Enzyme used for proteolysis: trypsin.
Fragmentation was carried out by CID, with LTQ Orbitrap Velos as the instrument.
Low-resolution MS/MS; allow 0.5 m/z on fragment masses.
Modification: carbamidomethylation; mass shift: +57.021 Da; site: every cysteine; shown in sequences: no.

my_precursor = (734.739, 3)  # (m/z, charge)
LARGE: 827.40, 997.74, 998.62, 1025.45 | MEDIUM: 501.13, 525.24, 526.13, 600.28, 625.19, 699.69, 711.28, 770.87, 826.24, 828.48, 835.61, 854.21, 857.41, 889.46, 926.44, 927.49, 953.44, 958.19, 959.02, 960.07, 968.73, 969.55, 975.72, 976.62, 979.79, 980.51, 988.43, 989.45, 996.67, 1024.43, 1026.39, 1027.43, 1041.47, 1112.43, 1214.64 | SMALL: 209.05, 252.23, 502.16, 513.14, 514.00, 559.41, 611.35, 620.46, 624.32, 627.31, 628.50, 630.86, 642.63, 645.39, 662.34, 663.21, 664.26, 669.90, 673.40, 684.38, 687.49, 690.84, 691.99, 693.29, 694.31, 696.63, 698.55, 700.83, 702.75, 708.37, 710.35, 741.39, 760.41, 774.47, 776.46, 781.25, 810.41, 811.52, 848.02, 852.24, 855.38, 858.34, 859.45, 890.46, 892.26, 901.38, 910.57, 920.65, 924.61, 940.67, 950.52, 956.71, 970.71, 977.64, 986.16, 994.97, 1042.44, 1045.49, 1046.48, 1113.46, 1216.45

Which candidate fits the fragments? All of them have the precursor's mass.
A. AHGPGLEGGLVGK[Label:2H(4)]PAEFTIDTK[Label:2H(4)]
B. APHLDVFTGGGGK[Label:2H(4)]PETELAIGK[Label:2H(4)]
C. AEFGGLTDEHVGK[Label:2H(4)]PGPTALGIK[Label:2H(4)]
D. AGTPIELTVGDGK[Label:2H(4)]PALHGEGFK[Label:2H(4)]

(A)
Totals of matched b and y ions: 20 for A, 4 for B, 8 for C and 4 for D.

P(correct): 99%
Annotated peaks: [(209.05, "b2"), (252.23, "y2"), (662.34, "b7"), (673.40, "b15^2"), (710.35, "y6-H2O"), (711.28, "y21^3 or y6-NH3"), (770.87, "y15^2"), (776.46, "b9"), (835.61, "y16^2"), (857.41, "y7"), (858.34, "y7+i"), (889.46, "b10"), (890.46, "b10+i"), (920.65, "y18^2"), (988.43, "b11"), (989.45, "b11+i"), (997.74, "y20^2"), (1025.45, "y9"), (1045.49, "b12"), (1046.48, "b12+i"), (1214.64, "y11")]